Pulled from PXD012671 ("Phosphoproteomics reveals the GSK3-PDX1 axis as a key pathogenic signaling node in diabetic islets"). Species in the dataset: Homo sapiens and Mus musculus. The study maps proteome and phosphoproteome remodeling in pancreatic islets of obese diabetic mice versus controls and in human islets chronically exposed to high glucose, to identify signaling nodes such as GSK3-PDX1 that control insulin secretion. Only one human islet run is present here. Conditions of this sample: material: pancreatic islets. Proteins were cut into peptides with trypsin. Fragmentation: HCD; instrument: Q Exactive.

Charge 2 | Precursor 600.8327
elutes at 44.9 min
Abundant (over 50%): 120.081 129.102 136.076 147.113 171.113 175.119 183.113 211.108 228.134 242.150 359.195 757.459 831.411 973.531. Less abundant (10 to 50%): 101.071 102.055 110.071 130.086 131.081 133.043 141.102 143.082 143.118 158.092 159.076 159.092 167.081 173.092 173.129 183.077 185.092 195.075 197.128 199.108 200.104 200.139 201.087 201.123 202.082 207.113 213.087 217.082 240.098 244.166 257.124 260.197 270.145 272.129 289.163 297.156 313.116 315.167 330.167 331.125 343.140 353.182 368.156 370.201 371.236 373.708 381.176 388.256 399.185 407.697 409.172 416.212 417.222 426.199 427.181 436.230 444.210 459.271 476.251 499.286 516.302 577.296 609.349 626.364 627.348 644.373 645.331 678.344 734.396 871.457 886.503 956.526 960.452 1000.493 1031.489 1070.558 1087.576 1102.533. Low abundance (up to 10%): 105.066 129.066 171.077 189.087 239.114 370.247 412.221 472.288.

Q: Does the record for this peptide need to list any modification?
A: Nope.

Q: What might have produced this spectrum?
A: {"LNSELQQQLK": "99%"}

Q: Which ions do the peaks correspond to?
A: y(1)+ 147.113, y(2)+ 260.197, y(3)+ 388.256, y(5)+ 644.373, y(6)+ 757.459, y(7)+ 886.503, y(8)+ 973.531, y(9)+ 1087.576, b(2)+ 228.134, b(3)+ 315.167, b(4)+ 444.210, y(1)-H2O+ 129.102, y(1)-NH3+ 130.086, y(3)-H2O+ 370.247, y(4)-NH3+ 499.286, y(5)-NH3+ 627.348, y(9)-NH3+ 1070.558, b(2)-NH3+ 211.108, b(3)-H2O+ 297.156, b(4)-H2O+ 426.199, b(4)-NH3+ 427.181, a(2)+ 200.139, a(4)+ 416.212, int. NSE-H2O 313.116, int. SEL 330.167, int. NSE 331.125, immonium Q 101.071, immonium E 102.055
Likely co-fragmented peptide: VAAEWEVQNR, 2+, precursor 601.30. Ions: b(2)+ 171.113, y(1)+ 175.119, b(3)+ 242.150, y(2)+ 289.163, y(3)+ 417.222, y(5)+ 645.331, y(6)+ 831.411, y(7)+ 960.452, y(8)+ 1031.489, y(9)+ 1102.533